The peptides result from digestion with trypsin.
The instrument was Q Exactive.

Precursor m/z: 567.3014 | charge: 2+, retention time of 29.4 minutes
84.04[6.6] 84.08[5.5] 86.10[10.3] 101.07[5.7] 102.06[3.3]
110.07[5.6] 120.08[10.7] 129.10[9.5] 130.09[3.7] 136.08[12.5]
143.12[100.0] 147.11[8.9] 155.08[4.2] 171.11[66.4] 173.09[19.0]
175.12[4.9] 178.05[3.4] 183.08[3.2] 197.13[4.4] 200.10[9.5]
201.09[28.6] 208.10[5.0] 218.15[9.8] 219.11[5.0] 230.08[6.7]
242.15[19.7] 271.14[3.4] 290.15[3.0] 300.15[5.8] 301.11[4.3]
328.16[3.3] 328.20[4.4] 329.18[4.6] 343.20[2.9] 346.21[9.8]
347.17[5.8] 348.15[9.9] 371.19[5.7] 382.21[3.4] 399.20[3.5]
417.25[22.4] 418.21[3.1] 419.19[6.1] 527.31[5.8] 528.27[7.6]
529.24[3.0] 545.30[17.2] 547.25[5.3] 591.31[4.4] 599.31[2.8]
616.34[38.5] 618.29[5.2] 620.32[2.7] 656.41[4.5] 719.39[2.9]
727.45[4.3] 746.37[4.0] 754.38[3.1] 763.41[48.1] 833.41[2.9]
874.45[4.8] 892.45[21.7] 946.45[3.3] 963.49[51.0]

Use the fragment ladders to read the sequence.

Precursor at m/z 567.3014 and 2+, hence neutral mass 1132.588 Da.

Series: y; read from: C-terminus; start: water plus a proton (19.018):
y1 147.11: +128.09 = K
y2 218.15: +71.04 = A
y3 346.21: +128.06 = Q
y4 417.25: +71.04 = A
y5 545.30: +128.05 = Q
y6 616.34: +71.04 = A
y7 763.41: +147.07 = F
y8 892.45: +129.04 = E
y9 963.49: +71.04 = A
Remainder from the last y ion to MH+: 170.11 = a gap that fits A + V, or G + L/I (order open)

From a start of one proton (1.007), the b ions read from the N-terminal end:
b2 171.11: +170.10 = a gap that fits A + V, or G + L/I (order open)
b3 242.15: +71.04 = A
b4 371.19: +129.04 = E

The steps fix <170.10>AEFAQAQAK, where a mass stands for residues that they leave open.

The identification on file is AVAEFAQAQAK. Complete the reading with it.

AV weighs 170.106, for the gap of 170.10.
Peptide mass: 1132.588 Da (calculated).

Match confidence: very high, 99%
What each peak is:
m/z 84.04: immonium E-H2O
m/z 84.08: immonium K-NH3
m/z 101.07: immonium Q
m/z 102.06: immonium E
m/z 120.08: immonium F
m/z 129.10: y1-H2O
m/z 130.09: y1-NH3
m/z 143.12: a2
m/z 147.11: y1
m/z 171.11: b2
m/z 173.09: int. AE-CO
m/z 183.08: int. AE-H2O
m/z 200.10: int. AQ
m/z 201.09: int. AE
m/z 218.15: y2
m/z 219.11: int. FA
m/z 242.15: b3
m/z 271.14: int. AQA
m/z 300.15: int. VAE
m/z 328.20: y3-H2O
m/z 329.18: y3-NH3
m/z 343.20: a4
m/z 346.21: y3
m/z 347.17: int. FAQ
m/z 348.15: int. AEF
m/z 371.19: b4
m/z 382.21: y7^2+
m/z 399.20: int. AQAQ
m/z 417.25: y4
m/z 418.21: int. FAQA
m/z 528.27: y5-NH3
m/z 545.30: y5
m/z 599.31: y6-NH3
m/z 616.34: y6
m/z 763.41: y7
m/z 874.45: y8-H2O
m/z 892.45: y8
m/z 963.49: y9